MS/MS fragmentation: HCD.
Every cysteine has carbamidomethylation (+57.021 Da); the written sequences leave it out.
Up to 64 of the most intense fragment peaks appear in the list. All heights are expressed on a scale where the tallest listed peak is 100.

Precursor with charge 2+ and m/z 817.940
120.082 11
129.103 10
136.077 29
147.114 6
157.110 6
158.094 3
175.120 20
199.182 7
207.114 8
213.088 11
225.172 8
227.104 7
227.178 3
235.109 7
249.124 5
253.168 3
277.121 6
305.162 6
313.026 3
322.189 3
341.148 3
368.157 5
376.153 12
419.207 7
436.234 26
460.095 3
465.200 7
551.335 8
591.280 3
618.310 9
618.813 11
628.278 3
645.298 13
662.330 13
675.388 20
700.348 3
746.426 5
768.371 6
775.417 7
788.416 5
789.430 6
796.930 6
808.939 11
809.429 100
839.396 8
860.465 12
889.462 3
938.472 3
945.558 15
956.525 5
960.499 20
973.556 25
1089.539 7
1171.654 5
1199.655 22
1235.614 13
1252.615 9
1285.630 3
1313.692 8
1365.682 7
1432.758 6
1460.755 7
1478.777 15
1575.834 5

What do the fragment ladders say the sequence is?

Neutral mass 1633.865 Da (precursor m/z 817.940, 2+).

y series, read from the C-terminus, beginning at water plus a proton (19.018):
y1 175.120: +156.102 = R
y2 322.189: +147.069 = F
y3 436.234: +114.045 = N
y5 662.330: +226.096 = possibly E + P
y6 775.417: +113.087 = L/I
y7 889.462: +114.045 = N
y8 960.499: +71.037 = A
y9 1089.539: +129.040 = E
y10 1252.615: +163.076 = Y
y11 1365.682: +113.067 = L/I
y12 1478.777: +113.095 = L/I
Last y -> MH+ (whole peptide): 156.10 = R

b series, N-terminal residue first, counted from a proton (1.007):
b? 675.388: +674.381 = a gap that this step does not resolve
b? 746.426: +71.038 = A
b? 860.465: +114.039 = N
b? 973.556: +113.091 = L/I
b? 1199.655: +226.099 = possibly E + P
b? 1313.692: +114.037 = N
b? 1460.755: +147.063 = F
End of the b ladder to MH+ - H2O: 156.11 = R

So far the sequence reads RLLYEANL[gap 226.099]NFR, with masses in place of the unread parts. Read L as L or I.

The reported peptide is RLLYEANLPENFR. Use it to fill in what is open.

PE weighs 226.095, for the gap of 226.099.
The peptide's calculated mass is 1633.858 Da.

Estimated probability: 99%
Fragment annotation:
mz,ion
120.082,Imm-F
136.077,Imm-Y
157.110,y1-H2O+
158.094,y1-NH3+
175.120,y1+
199.182,int LL-CO
227.104,int PE
227.178,int LL
253.168,b2-NH3+
305.162,y2-NH3+
322.189,y2+
341.148,int PEN
419.207,y3-NH3+
436.234,y3+
645.298,y5-NH3+
662.330,y5+
675.388,b5+
746.426,b6+
775.417,y6+
808.939,precursor-H2O++
809.429,precursor-NH3++
860.465,b7+
889.462,y7+
945.558,a8+
956.525,b8-NH3+
960.499,y8+
973.556,b8+
1089.539,y9+
1171.654,a10+
1199.655,b10+
1252.615,y10+
1313.692,b11+
1365.682,y11+
1460.755,b12+
1478.777,y12+